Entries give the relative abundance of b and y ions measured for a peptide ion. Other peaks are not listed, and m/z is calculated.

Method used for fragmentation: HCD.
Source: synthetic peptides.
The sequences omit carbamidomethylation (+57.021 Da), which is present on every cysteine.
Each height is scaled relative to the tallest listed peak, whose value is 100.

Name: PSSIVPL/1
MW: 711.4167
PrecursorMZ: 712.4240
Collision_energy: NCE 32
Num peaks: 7
185.092 13 b2
229.155 26 y2
272.124 28 b3
328.223 9 y3
385.208 100 b4
484.277 53 b5
581.329 5 b6

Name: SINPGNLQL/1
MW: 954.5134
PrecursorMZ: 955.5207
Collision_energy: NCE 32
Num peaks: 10
201.123 7 b2
260.160 7 y2
315.166 12 b3
373.245 3 y3
469.241 6 b5
583.283 8 b6
641.362 100 y6
696.367 16 b7
755.405 9 y7
824.426 3 b8

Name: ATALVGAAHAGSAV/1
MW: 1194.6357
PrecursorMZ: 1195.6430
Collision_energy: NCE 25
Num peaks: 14
541.273 78 y6
584.340 8 b7
612.310 34 y7
655.377 21 b8
683.347 12 y8
740.369 62 y9
792.436 73 b9
839.437 15 y10
863.473 100 b10
920.495 32 b11
952.521 8 y11
1007.527 44 b12
1023.558 8 y12
1078.564 52 b13

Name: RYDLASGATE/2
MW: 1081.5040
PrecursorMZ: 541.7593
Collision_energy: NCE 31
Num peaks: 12
148.060 58 y1
249.108 88 y2
310.164 4 b5 2+
417.709 3 b8 2+
435.199 15 b3
468.233 15 b9 2+
548.283 16 b4
619.320 34 b5
706.352 22 b6
763.373 61 b7
834.410 100 b8
935.458 26 b9

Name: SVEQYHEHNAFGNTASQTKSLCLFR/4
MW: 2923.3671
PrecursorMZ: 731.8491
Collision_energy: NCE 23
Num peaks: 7
187.108 33 b2
562.741 33 b9 2+
598.260 50 b10 2+
791.904 33 y14 2+
865.438 50 y15 2+
870.415 17 y22 3+
913.430 100 y23 3+

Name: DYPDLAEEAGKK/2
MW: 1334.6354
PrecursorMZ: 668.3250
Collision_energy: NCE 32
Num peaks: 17
147.113 4 y1
275.208 1 y2
279.098 7 b2
332.229 3 y3
403.266 5 y4
423.240 2 y8 2+
480.753 2 y9 2+
491.177 1 b4
529.280 100 y10 2+
532.309 5 y5
604.261 1 b5
610.812 4 y11 2+
661.352 9 y6
732.389 19 y7
845.473 16 y8
960.500 16 y9
1057.552 31 y10

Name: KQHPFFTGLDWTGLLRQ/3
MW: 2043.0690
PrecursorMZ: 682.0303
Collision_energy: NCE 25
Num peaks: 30
147.076 100 y1
257.161 10 b2
303.178 20 y2
344.211 5 y6 2+
394.220 40 b3
416.262 30 y3
437.251 20 y7 2+
443.732 15 b7 2+
472.243 15 b8 2+
528.785 45 b9 2+
586.298 35 b10 2+
638.341 5 b5
679.338 70 b11 2+
687.415 95 y6
703.875 5 y12 2+
729.862 80 b12 2+
758.373 10 b13 2+
785.409 10 b6
814.915 15 b14 2+
825.936 25 y14 2+
871.457 15 b15 2+
873.494 35 y7
886.457 10 b7
894.465 15 y15 2+
943.478 10 b8
949.507 35 b16 2+
988.521 40 y8
1056.562 10 b9
1158.627 10 y10
1171.589 20 b10

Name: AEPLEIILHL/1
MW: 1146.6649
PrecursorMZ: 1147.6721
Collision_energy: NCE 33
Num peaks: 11
269.161 100 y2
382.245 40 y3
411.224 16 b4
495.329 29 y4
540.266 66 b5
653.350 98 b6
737.456 16 y6
766.435 44 b7
879.519 14 b8
947.592 18 y8
1016.578 18 b9

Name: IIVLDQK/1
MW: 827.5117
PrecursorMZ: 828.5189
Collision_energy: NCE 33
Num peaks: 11
147.113 8 y1
227.175 100 b2
275.171 52 y2
326.244 72 b3
390.198 52 y3
439.328 7 b4
503.282 60 y4
554.355 14 b5
602.351 44 y5
682.413 3 b6
715.435 8 y6

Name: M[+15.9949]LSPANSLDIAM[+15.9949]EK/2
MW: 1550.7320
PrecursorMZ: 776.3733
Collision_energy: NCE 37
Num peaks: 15
147.113 5 y1
261.127 100 b2
276.155 6 y2
348.159 30 b3
423.191 14 y3
494.228 19 y4
602.798 5 y11 2+
607.312 13 y5
722.339 11 y6
835.423 5 y7
922.455 8 y8
1036.498 7 y9
1107.535 6 y10
1204.588 14 y11
1291.620 4 y12

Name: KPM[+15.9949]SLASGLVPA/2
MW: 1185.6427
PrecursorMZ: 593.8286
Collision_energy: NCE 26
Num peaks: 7
187.108 100 y2
286.176 2 y3
451.244 4 b9 2+
500.778 2 b10 2+
788.397 7 b8
901.481 25 b9
1000.550 92 b10

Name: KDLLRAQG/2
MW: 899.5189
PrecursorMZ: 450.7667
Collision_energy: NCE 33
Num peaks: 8
244.129 5 b2
349.221 1 b6 2+
357.213 2 b3
413.251 1 b7 2+
431.236 8 y4
544.320 21 y5
657.404 48 y6
772.431 100 y7

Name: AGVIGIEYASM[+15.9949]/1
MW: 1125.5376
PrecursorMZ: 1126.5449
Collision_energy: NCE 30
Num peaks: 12
166.053 28 y1
228.134 28 b3
253.085 100 y2
324.122 42 y3
341.218 21 b4
398.240 81 b5
487.186 35 y4
511.324 32 b6
616.228 10 y5
640.366 28 b7
786.334 10 y7
803.430 16 b8

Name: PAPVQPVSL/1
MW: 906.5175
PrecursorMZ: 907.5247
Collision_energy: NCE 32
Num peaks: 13
169.097 40 b2
219.134 20 y2
266.150 32 b3
318.202 6 y3
365.218 62 b4
415.255 86 y4
493.277 100 b5
543.314 27 y5
590.330 18 b6
689.398 17 b7
739.435 56 y7
776.430 7 b8
810.472 9 y8